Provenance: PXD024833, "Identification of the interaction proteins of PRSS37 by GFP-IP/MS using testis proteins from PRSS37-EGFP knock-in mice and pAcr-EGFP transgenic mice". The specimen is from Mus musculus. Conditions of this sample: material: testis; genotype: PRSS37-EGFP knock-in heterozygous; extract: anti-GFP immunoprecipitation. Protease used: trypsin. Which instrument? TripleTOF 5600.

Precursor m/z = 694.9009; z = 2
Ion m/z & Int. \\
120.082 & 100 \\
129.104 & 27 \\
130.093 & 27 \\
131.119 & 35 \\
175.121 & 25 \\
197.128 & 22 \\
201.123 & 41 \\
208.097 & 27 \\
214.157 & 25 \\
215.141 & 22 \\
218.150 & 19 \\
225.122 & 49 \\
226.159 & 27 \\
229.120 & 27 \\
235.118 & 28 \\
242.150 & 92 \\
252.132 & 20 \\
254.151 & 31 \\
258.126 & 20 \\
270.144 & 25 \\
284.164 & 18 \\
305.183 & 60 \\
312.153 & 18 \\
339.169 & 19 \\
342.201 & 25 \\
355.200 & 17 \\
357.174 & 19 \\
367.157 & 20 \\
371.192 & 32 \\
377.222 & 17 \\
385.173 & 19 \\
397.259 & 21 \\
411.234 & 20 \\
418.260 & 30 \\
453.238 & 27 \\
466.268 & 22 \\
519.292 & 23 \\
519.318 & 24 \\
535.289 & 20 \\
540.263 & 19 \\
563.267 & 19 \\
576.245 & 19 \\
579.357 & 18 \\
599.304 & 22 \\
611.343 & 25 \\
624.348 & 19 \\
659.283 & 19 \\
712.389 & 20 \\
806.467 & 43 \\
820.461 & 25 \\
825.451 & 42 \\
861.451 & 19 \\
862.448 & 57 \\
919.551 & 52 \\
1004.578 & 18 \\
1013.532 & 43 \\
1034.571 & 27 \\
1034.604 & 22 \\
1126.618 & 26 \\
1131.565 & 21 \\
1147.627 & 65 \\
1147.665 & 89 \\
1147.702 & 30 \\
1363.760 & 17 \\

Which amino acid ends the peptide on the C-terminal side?
Lysine, i.e. K.

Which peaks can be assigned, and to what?
129.10 = y1-H2O, 201.12 = y2-NH3, 214.16 = a2, 218.15 = y2, 225.12 = b2-NH3, 242.15 = b2, 305.18 = y3, 453.24 = b4-NH3, 519.32 = y5, 806.47 = y8, 919.55 = y9, 1034.57 = y10, 1147.67 = y11

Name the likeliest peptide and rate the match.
{"LQLDLSSITISAK": "99%"}

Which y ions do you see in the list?
y2, y3, y5, y8, y9, y10 and y11.

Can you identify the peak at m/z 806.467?
The ion at m/z 806.467 is y8, corresponding to the last 8 residues (SSITISAK), charge 1+.